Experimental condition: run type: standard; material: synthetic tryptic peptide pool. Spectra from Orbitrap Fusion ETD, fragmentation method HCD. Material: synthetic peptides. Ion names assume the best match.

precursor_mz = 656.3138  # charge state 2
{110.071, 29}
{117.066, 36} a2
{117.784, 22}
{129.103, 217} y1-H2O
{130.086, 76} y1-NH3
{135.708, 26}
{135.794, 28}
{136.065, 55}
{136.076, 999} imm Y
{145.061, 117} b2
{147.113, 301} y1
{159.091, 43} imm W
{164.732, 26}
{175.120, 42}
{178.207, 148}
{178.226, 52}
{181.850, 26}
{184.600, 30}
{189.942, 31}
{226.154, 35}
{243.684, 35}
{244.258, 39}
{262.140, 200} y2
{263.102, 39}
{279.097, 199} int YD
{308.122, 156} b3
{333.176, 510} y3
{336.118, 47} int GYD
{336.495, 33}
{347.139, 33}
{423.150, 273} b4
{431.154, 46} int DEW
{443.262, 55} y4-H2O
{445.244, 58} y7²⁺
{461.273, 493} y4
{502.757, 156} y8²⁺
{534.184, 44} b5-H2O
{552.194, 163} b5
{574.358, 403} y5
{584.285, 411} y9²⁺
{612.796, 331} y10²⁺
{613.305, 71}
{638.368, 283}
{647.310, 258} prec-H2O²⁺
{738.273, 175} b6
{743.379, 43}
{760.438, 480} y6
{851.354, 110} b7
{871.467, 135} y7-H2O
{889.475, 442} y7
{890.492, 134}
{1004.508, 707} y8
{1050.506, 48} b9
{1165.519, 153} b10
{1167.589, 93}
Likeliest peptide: SGYDEWIKADK
Reliability: 99%
PTMs: none | Mass error: -0.9 ppm | Stretches of unproven order: none